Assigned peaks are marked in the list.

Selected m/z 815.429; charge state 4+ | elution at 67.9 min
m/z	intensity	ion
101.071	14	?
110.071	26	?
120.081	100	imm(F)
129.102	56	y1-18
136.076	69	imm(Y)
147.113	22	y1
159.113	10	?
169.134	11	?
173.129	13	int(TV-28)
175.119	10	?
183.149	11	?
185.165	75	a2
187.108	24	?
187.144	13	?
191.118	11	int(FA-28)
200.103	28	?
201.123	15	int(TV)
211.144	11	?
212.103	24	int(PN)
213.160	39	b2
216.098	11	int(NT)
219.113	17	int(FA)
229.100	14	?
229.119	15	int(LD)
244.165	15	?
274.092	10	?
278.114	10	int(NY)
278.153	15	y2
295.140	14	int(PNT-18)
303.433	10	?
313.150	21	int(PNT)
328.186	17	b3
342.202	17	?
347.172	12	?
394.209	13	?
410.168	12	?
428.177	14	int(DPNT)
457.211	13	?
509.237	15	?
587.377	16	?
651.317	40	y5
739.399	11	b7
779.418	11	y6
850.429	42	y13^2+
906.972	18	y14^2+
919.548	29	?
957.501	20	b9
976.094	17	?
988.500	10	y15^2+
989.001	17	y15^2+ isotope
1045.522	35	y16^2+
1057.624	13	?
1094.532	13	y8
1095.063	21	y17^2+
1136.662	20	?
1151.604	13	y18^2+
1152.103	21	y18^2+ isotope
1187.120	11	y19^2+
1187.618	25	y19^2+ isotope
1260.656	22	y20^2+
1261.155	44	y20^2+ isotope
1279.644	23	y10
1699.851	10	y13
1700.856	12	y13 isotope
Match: VLDPNTVFALVNYISFK[Carboxymethyl]GKWEKPFEMK
Chance of being right: 0.70
Lower-ranked matches: another sequence or form [0.30]

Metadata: The study covers Homo sapiens and Mycobacterium tuberculosis H37Rv. The enzyme used for digestion was trypsin. Acquisition was done on Q Exactive HF-X.